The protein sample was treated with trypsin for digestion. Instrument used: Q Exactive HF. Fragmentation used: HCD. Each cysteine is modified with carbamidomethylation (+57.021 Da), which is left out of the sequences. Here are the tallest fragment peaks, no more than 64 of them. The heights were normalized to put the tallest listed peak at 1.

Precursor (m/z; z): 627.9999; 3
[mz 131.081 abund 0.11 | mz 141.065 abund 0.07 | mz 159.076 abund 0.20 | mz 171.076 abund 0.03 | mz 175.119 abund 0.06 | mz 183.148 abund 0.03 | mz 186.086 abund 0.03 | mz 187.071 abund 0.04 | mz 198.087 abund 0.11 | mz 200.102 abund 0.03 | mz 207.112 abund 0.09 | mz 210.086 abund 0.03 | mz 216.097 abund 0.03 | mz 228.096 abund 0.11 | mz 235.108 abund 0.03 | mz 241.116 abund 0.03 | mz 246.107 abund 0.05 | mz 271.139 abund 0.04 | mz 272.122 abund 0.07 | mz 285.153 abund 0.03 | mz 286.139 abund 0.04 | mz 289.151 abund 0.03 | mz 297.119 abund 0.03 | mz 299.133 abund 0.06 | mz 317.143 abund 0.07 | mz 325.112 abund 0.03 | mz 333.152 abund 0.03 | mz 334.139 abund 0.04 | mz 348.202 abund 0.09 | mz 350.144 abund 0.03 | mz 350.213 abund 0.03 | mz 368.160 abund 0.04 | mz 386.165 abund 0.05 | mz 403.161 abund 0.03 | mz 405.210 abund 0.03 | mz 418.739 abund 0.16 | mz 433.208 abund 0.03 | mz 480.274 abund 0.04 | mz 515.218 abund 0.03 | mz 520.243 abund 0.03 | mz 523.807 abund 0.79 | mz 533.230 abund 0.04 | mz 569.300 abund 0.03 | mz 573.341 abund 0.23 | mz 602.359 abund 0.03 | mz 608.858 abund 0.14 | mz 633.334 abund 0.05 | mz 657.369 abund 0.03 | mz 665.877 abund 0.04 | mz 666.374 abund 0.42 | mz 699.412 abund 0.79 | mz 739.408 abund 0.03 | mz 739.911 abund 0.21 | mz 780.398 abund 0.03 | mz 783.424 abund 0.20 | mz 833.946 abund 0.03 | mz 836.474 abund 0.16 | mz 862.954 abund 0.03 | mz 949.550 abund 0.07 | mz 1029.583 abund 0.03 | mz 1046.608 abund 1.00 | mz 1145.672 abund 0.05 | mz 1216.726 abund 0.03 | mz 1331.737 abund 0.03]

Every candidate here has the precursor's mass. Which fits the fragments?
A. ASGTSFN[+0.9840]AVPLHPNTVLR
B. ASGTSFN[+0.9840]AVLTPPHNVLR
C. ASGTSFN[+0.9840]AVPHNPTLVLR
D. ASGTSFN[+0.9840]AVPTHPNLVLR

Candidate A: ASGTSFN[+0.9840]AVPLHPNTVLR. Ion types: b and y; matched: 20 for A, 15 for B, 16 for C and 16 for D.

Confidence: very strong
Peak assignments:
ion	m/z
a2	131.081
b2-H2O	141.065
b2	159.076
y1	175.119
N[+0.9840]A internal	187.071
b3-H2O	198.087
SF-CO internal	207.112
b3	216.097
SGT-H2O internal	228.096
SF internal	235.108
SGT internal	246.107
N[+0.9840]AV internal	286.139
a4	289.151
b4-H2O	299.133
b4	317.143
FN[+0.9840]A internal	334.139
PLH internal	348.202
y6++	350.213
b5-H2O	386.165
y7++	418.739
FN[+0.9840]AV internal	433.208
y9++	523.807
b6-H2O	533.230
y10++	573.341
y5	602.359
y11++	608.858
y12-H2O++	657.369
y12++	666.374
y6	699.412
y13++	739.911
y14++	783.424
y15++	833.946
y7	836.474
y8	949.550
y9-NH3	1029.583
y9	1046.608
y10	1145.672
y12	1331.737